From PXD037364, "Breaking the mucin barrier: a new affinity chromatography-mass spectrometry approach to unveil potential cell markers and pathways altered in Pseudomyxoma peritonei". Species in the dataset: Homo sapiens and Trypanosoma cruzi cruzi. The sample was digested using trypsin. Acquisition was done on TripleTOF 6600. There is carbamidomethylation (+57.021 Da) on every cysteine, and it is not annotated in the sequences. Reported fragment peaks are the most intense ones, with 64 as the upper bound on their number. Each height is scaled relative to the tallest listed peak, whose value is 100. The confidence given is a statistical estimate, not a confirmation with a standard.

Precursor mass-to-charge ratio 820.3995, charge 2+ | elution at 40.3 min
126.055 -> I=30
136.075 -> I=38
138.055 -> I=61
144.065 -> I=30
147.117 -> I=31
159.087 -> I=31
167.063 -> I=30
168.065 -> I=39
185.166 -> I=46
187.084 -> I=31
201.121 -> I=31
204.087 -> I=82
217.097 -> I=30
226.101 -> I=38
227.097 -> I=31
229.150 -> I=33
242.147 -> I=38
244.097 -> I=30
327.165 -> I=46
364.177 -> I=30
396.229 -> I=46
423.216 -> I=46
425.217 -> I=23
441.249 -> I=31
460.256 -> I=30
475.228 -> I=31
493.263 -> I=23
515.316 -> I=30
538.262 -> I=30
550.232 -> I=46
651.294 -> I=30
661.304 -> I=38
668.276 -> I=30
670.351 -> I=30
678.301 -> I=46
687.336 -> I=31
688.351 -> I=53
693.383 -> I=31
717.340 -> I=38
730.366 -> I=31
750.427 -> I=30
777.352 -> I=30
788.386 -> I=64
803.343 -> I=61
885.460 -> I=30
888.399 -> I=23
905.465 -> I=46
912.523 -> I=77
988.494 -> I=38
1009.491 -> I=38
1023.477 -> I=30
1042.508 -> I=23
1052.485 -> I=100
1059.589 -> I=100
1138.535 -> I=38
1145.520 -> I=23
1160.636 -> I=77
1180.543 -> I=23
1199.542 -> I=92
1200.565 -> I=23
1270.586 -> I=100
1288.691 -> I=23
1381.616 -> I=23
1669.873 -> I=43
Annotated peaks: 550.232 -> y4; 678.301 -> y5 +Q; 777.352 -> y6 +V; 1052.485 -> y8 +FQ; 1199.542 -> y9 +F; 1270.586 -> y10 +A; 242.147 -> b3 +AGL; 441.249 -> b5 +QA; 888.399 -> y7-NH3; 1381.616 -> y11-NH3; 460.256 -> internal LQAF
Likeliest peptide: AGLQAFFQVQECNK, probability 99%
Modifications: only the fixed ones
Chemical formula: C72H110N20O22S
Precursor mass error: +1.2 ppm
Intensity explained: 21%
Bond coverage: 7 of 13
Protein match: Ceruloplasmin (CP, P00450)
Protein positions: 346-359
Species: Homo sapiens
Observed mass: 1638.784 Da
Residues whose order the peaks leave open: A1-L3, F7-Q8, E11-K14